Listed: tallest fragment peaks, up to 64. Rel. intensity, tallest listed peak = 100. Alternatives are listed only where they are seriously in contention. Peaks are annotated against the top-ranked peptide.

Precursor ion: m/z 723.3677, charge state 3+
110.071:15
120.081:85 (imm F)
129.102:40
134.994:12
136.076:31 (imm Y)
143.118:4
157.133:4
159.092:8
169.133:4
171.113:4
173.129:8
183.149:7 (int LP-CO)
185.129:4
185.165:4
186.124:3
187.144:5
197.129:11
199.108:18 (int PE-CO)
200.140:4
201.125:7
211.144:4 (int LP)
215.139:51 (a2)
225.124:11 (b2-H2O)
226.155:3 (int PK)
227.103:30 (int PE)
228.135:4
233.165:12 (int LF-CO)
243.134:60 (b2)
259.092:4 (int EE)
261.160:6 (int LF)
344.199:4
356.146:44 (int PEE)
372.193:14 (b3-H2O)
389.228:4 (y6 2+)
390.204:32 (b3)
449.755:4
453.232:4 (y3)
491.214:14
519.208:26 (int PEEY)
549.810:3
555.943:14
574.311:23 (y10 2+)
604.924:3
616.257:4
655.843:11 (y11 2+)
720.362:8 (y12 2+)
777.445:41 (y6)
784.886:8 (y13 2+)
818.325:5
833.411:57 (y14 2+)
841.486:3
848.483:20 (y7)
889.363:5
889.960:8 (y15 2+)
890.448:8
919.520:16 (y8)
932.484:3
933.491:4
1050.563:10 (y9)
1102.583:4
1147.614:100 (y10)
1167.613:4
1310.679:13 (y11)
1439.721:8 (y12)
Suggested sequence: ELFLPEEYPMAAPKVRFM
Match confidence: secure, 99%
PTMs: none; Formula: C102H154N22O26S2; Monoisotopic mass: 2167.0846 Da; Bonds covered: 12 of 17; Protein match: Ubiquitin-conjugating enzyme E2 N (UBE2N, P61088); Position in protein: 55-72; Order not fixed by the main ion series: E1-L2, P13-V15, R16-M18

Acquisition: The study's record names Escherichia coli and Homo sapiens. Recorded for this sample: strain: A549; material: cells. Note that the peptides were measured with no protease digestion. Note that the data were acquired on Orbitrap Exploris 480 with HCD fragmentation.